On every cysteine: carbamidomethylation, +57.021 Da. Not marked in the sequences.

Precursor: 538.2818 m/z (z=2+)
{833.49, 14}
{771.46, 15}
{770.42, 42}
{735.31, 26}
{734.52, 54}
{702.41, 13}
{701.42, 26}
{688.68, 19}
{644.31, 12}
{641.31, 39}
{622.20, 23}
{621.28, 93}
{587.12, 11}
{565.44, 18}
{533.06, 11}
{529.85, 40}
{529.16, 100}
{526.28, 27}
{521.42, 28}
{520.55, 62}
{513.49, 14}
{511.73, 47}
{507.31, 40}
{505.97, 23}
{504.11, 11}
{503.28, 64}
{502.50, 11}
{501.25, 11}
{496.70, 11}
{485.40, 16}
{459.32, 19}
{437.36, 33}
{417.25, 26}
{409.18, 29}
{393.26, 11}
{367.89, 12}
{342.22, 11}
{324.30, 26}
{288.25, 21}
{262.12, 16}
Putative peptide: ELVINNMSR
Confidence: firm
Alternatives: none
Mods: none; Calculated monoisotopic mass: 1074.5492 Da; Backbone bonds with an ion: 6 of 8; Protein: Helix-turn-helix transcriptional regulator (B2M23_18825, A0AAC9QXM9); Position in protein: 145-153; Organism: Eubacterium limosum; Measured neutral mass: 1074.549 Da; Stretches of unproven order: E1-L2, S8-R9
Identified fragments:
{833.49, 14} "y7"
{771.46, 15} "?"
{770.42, 42} "?"
{735.31, 26} "?"
{734.52, 54} "y6"
{702.41, 13} "?"
{701.42, 26} "?"
{688.68, 19} "?"
{644.31, 12} "?"
{641.31, 39} "?"
{622.20, 23} "y5 13C"
{621.28, 93} "y5"
{587.12, 11} "?"
{565.44, 18} "?"
{533.06, 11} "?"
{529.85, 40} "?"
{529.16, 100} "parent-H2O^2+"
{526.28, 27} "?"
{521.42, 28} "?"
{520.55, 62} "?"
{513.49, 14} "?"
{511.73, 47} "?"
{507.31, 40} "y4"
{505.97, 23} "?"
{504.11, 11} "?"
{503.28, 64} "?"
{502.50, 11} "?"
{501.25, 11} "?"
{496.70, 11} "?"
{485.40, 16} "?"
{459.32, 19} "?"
{437.36, 33} "b4-H2O"
{417.25, 26} "y7^2+"
{409.18, 29} "?"
{393.26, 11} "y3"
{367.89, 12} "y6^2+"
{342.22, 11} "b3"
{324.30, 26} "b3-H2O"
{288.25, 21} "?"
{262.12, 16} "y2"

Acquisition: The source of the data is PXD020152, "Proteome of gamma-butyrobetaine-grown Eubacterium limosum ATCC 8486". The sample material stems from Eubacterium limosum. The sample: strain: ATCC 8486; genome: CP019962.1; material: cells; treatment: gamma-butyrobetaine as growth substrate; dose: 50 mM; medium: defined anaerobic low salt medium. Proteins were proteolysed with trypsin. The experiment used Orbitrap Fusion as its mass spectrometer. The fragment scans are low resolution (about ±0.5 m/z).